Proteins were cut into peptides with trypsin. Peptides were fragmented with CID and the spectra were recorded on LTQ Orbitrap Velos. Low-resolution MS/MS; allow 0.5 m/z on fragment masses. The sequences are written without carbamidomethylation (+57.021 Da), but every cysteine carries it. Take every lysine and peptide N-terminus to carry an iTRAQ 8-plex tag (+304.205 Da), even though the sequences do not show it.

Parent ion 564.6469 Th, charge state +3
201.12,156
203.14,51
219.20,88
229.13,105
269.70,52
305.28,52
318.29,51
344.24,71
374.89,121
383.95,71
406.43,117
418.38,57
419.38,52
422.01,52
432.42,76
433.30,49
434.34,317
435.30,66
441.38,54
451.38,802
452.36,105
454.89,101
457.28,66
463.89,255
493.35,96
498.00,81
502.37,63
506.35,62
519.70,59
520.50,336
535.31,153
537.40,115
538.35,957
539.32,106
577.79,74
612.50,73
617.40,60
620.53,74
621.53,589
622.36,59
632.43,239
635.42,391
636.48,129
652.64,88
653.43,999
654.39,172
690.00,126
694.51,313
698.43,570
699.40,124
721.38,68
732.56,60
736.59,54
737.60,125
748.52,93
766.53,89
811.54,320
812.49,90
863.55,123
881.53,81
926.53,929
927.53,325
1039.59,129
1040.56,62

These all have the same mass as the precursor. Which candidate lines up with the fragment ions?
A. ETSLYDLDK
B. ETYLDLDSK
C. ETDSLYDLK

Option B, ETYLDLDSK. b and y ion matches: 4 for A, 15 for B and 5 for C.

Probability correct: 0.99
Assigned peaks: y1+ 451.38; y2+ 538.35; y2++ 269.70; y3+ 653.43; y4+ 766.53; y4++ 383.95; y5+ 881.53; y5++ 441.38; y6++ 498.00; b1+ 434.34; b2+ 535.31; b3+ 698.43; b4+ 811.54; b4++ 406.43; b5+ 926.53; b5++ 463.89; b6+ 1039.59; b6++ 520.50; b7++ 577.79; b8++ 621.53; y3-H2O+ 635.42; y4-H2O+ 748.52; y4-H2O++ 374.89; y5-H2O+ 863.55; y5-H2O++ 432.42; b5-H2O++ 454.89; b8-H2O++ 612.50; b1+ iso1 435.30; y1+ iso1 452.36; y2+ iso1 539.32; y3-H2O+ iso1 636.48; y3+ iso1 654.39; b3+ iso1 699.40; b4+ iso1 812.49; b5+ iso1 927.53; b6+ iso1 1040.56